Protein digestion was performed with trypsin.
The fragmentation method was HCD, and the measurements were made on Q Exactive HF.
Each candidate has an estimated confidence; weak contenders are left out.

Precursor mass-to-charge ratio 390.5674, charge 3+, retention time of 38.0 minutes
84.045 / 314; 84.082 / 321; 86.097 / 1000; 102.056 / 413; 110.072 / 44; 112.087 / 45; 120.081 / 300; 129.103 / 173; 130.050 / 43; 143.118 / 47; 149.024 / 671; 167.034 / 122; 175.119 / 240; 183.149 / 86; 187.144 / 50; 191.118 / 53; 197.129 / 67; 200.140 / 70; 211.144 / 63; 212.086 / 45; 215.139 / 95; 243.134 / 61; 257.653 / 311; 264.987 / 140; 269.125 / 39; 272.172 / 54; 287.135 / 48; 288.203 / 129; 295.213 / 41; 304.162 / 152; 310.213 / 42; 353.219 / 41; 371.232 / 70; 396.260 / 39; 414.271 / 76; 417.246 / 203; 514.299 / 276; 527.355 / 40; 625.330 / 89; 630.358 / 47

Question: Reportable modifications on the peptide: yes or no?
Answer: No, nothing to report.

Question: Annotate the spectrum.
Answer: [(84.045, "Imm-E-H2O"), (84.082, "Imm-K-NH3"), (86.097, "Imm-L/I"), (102.056, "Imm-E"), (112.087, "Imm-R-NH3"), (175.119, "y1"), (183.149, "PL-CO internal"), (187.144, "IT-CO internal"), (197.129, "IT-H2O internal"), (200.140, "b2"), (211.144, "PL internal"), (215.139, "IT internal"), (243.134, "LE internal"), (257.653, "y4++"), (287.135, "y2-NH3"), (295.213, "b3-H2O"), (304.162, "y2"), (396.260, "b4-H2O"), (414.271, "b4"), (417.246, "y3"), (514.299, "y4"), (527.355, "b5"), (625.330, "y5-H2O")]

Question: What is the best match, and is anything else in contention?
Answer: AKITLEPLER (confidence 99%)

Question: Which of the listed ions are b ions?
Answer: b2, b4 and b5.

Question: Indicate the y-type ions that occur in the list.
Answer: y1, y2, y3 and y4.